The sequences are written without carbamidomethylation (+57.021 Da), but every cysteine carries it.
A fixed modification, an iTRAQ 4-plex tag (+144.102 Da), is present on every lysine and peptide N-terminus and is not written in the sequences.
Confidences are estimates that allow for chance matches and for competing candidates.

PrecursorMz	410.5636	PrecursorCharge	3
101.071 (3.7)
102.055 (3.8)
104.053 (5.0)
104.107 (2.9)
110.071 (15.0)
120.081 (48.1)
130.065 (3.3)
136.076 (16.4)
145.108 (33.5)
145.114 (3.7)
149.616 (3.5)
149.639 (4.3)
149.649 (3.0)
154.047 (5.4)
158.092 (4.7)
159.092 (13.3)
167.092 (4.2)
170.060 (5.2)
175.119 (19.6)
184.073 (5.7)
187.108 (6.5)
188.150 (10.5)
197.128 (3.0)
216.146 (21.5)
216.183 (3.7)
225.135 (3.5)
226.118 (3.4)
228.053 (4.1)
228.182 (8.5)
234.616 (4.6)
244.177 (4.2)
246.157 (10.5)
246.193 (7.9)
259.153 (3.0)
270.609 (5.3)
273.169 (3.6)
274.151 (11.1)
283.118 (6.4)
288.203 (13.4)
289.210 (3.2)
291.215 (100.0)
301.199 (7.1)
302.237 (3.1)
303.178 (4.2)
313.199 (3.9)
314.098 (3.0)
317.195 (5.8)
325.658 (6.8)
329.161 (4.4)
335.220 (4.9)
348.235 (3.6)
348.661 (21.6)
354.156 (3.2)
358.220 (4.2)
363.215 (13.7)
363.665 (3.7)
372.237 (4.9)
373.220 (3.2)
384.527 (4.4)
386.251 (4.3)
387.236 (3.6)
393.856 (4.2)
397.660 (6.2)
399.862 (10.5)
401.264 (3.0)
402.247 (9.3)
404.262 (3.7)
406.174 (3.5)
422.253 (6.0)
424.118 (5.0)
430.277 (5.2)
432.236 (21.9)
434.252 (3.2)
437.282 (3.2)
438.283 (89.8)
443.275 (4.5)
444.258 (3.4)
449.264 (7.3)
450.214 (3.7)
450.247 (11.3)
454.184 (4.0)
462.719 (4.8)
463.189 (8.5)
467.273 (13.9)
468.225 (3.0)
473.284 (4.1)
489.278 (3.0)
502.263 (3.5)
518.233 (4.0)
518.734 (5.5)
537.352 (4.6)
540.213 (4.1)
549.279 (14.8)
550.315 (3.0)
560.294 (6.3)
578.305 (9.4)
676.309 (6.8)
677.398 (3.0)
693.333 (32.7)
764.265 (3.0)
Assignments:
* 291.215 = y1
* 438.283 = y2
* 537.352 = y3
* 216.146 = b1
* 363.215 = b2
* 450.247 = b3
* 578.305 = b4
* 693.333 = b5
* 432.236 = b3-H2O
* 560.294 = b4-H2O
* 676.309 = b5-NH3
* 188.150 = a1
* 335.220 = a2
* 422.253 = a3
* 550.315 = a4
* 101.071 = immonium Q
* 120.081 = immonium F
* 145.108 = whole tag
Likeliest peptide: AFSQDVFK
ID confidence: firm
Mods: only the fixed ones | Precursor mass error: -0.5 ppm | Matched intensity: 47% | Bond coverage: 7 of 7 | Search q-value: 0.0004 | From protein: Cilia- and flagella-associated protein 44 (Cfap44, E9Q5M6) | Position in protein: 258-265 | Observed mass: 1228.669 Da

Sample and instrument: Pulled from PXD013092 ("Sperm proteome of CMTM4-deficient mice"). Biological source: Mus musculus. Experimental condition: material: sperm; itraq mix: Cmtm4 knockout and wild type. Protein digestion was performed with trypsin. The spectra were recorded on Q Exactive.